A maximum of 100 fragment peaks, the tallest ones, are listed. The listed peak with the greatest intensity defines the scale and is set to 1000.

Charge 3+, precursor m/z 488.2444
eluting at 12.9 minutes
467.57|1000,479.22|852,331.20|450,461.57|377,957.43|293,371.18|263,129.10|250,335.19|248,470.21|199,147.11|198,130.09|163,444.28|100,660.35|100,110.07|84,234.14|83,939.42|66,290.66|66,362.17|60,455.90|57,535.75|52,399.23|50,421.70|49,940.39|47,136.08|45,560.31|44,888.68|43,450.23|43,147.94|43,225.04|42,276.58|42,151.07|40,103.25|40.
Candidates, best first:
#1 RLESMGETDIPSK	0.99
Mods: none
Formula: C60H103N17O23S
Share of listed intensity explained: 25%
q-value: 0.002
From protein: Transcriptional repressor NrdR (nrdR, A0A533I4S8)
Observed mass: 1461.711 Da
Assignments: {"331.20": "y3", "129.10": "y1-H2O", "147.11": "y1", "130.09": "y1-NH3", "444.28": "y4", "660.35": "y6", "234.14": "y2", "399.23": "b3"}

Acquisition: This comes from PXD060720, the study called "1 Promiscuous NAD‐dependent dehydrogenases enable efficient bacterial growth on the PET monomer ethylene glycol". Organism(s): Paracoccus denitrificans SD1. Protease: trypsin. How were the spectra acquired? On Orbitrap Exploris 480, using HCD.